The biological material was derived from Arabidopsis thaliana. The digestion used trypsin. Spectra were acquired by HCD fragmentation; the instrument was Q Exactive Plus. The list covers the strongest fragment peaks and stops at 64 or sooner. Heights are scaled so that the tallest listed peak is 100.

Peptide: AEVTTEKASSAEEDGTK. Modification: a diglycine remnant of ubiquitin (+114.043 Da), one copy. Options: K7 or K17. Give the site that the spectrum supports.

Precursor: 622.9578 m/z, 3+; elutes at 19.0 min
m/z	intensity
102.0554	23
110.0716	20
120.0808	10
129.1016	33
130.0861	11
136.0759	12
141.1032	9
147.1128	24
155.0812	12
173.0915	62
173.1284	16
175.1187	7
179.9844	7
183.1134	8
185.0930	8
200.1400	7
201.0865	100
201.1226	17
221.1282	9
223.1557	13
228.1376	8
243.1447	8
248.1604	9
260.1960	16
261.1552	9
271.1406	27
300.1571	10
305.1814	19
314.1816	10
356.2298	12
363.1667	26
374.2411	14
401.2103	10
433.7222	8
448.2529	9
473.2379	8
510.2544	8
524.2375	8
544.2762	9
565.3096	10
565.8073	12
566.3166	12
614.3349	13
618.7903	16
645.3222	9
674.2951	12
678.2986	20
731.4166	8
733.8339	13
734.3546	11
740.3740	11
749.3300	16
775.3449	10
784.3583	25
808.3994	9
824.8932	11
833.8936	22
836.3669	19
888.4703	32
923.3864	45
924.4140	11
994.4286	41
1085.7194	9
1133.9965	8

The location is K7: AEVTTEK(gg)ASSAEEDGTK. There is a fit between y1+ at 147.1128, y9+ at 923.3864 and y10+ at 994.4286 and K7, and none between y1+ at 147.1128, y9+ at 923.3864 and y10+ at 994.4286 and K17.

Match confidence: 99%
Ion assignments: 147.1128 (y1+) | 248.1604 (y2+) | 305.1814 (y3+) | 678.2986 (y6+) | 749.3300 (y7+) | 836.3669 (y8+) | 923.3864 (y9+) | 994.4286 (y10+) | 618.7903 (y11++) | 733.8339 (y13++) | 784.3583 (y14++) | 833.8936 (y15++) | 201.0865 (b2+) | 300.1571 (b3+) | 129.1016 (y1-H2O+) | 130.0861 (y1-NH3+) | 674.2951 (y12-H2O++) | 775.3449 (y14-H2O++) | 824.8932 (y15-H2O++) | 173.0915 (a2+) | 173.1284 (internal VT-CO) | 183.1134 (internal VT-H2O) | 201.1226 (internal VT) | 314.1816 (internal K(gg)A) | 473.2379 (internal TEK(gg)) | 544.2762 (internal TEK(gg)A) | 102.0554 (imm(E))